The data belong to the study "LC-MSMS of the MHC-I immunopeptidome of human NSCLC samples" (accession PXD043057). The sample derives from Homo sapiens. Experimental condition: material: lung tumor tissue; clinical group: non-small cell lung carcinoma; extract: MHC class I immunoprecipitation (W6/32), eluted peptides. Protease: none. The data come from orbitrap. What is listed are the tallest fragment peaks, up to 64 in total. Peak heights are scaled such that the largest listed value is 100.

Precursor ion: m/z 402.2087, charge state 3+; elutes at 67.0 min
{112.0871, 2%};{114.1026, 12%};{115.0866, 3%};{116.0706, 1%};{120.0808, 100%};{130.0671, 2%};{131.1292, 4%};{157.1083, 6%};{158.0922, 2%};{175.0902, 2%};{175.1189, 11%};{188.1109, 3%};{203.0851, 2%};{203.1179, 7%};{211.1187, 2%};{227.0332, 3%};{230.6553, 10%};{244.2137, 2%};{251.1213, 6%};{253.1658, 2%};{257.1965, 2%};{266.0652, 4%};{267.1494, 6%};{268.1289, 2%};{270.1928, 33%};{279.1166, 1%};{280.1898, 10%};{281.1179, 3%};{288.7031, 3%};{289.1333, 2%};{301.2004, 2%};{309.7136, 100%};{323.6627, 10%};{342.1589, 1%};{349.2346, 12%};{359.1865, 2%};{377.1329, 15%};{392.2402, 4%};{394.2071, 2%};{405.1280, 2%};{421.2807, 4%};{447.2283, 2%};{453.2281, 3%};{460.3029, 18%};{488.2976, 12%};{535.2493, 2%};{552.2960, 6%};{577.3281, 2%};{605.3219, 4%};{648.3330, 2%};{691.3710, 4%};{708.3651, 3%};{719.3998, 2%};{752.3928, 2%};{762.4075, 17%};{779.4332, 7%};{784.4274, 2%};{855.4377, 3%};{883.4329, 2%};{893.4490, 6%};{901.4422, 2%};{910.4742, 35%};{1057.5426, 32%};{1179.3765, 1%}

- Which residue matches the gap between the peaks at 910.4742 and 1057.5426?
  Here the gap is 147.0684, a match for phenylalanine (F) with its residue mass of 147.0684.

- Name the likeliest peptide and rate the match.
  FFMARVFMR, probability 99%

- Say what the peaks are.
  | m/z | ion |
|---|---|
| 175.1189 | y1 |
| 453.2281 | y3 |
| 552.2960 | y4 |
| 779.4332 | y6 |
| 910.4742 | y7 |
| 1057.5426 | y8 |
| 752.3928 | b6 |
| 157.1083 | y1-H2O |
| 158.0922 | y1-NH3 |
| 289.1333 | y2-NH3 |
| 691.3710 | y5-NH3 |
| 762.4075 | y6-NH3 |
| 893.4490 | y7-NH3 |
| 447.2283 | y7-NH3++ |
| 267.1494 | a2 |
| 175.0902 | internal MA-CO |
| 203.0851 | internal MA |
| 251.1213 | internal FM-CO |
| 279.1166 | internal FM |
| 359.1865 | internal MAR |
| 112.0871 | immonium R-NH3 |
| 120.0808 | immonium F |

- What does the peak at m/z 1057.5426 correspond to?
  The annotation at m/z 1057.5426 is y8, which stands for the last 8 residues (FMARVFMR), charge 1+.